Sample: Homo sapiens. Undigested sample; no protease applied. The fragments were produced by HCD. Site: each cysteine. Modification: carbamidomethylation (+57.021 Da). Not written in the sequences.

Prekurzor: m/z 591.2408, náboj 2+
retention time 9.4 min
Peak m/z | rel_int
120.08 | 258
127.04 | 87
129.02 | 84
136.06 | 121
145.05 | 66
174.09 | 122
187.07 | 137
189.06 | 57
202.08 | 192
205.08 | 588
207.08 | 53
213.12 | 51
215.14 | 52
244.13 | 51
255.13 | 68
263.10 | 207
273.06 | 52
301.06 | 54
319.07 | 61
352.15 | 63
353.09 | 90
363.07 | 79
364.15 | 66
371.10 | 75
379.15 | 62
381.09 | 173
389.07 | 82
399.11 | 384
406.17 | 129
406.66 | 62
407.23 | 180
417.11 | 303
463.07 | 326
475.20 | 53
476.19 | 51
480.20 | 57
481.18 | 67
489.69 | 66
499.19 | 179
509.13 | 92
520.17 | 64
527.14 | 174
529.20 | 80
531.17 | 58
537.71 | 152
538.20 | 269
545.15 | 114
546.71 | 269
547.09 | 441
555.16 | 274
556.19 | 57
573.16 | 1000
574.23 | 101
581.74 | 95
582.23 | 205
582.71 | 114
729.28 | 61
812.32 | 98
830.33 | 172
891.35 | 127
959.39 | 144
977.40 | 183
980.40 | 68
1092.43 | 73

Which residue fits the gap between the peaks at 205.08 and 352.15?
The gap is 147.07, which matches phenylalanine (F), residue mass 147.07.

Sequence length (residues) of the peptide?
11 residues long.

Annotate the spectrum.
mz,ion
120.08,F immonium
174.09,a2
187.07,y2-18
202.08,b2
205.08,y2
352.15,y3
364.15,TFD internal
406.66,b8-18^2
480.20,b9-18^2
537.71,b10-18^2
538.20,b10-17^2
546.71,b10^2
582.23,precursor-18^2
729.28,b7
812.32,b8-18
830.33,b8
959.39,b9-18
977.40,b9
980.40,y9
1092.43,b10

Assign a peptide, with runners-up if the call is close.
NSDTHSSTFDA (99%)